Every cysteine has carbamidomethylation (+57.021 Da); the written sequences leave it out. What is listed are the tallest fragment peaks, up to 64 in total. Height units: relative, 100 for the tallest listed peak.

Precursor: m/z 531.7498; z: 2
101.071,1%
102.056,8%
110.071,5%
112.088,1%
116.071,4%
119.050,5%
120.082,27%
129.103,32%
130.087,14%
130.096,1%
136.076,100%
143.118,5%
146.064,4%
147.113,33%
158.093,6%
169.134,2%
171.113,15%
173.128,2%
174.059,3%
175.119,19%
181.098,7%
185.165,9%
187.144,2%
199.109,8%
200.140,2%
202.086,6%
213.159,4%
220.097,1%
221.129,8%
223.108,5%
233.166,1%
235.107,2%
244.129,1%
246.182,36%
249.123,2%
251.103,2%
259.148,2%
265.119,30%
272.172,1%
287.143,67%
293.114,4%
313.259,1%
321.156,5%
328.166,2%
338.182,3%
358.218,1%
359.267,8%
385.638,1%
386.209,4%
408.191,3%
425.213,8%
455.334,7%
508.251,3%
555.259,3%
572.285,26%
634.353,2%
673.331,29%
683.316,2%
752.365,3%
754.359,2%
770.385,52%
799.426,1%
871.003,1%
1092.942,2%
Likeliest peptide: YEPTFSYR, 99%
PTMs: none; Error: +3.0 ppm; Matched intensity: 57%; Bonds covered: 6 of 7; Source protein: Acetyltransferase (GNAT) domain protein (TPHV1_420005, A0A0B7GVK6); Protein positions: 121-128; Observed mass: 1061.485 Da; Stretches of unproven order: Y1-E2
Interpreted peaks:
| m/z | ion |
|---|---|
| 102.056 | Imm-E |
| 112.088 | Imm-R-NH3 |
| 120.082 | Imm-F |
| 136.076 | Imm-Y |
| 158.093 | y1-NH3 |
| 171.113 | int PT-CO |
| 175.119 | y1 |
| 181.098 | int PT-H2O |
| 199.109 | int PT |
| 221.129 | int TF-CO |
| 223.108 | int SY-CO |
| 235.107 | int FS |
| 249.123 | int TF |
| 251.103 | int SY |
| 265.119 | a2 |
| 293.114 | b2 |
| 321.156 | y2-NH3 |
| 328.166 | y5-H2O 2+ |
| 338.182 | y2 |
| 408.191 | y3-NH3 |
| 425.213 | y3 |
| 555.259 | y4-NH3 |
| 572.285 | y4 |
| 673.331 | y5 |
| 770.385 | y6 |

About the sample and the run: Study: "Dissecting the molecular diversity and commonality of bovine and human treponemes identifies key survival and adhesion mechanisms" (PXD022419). The sample: material: cell pellet. Digest: trypsin. Measured on Q Exactive.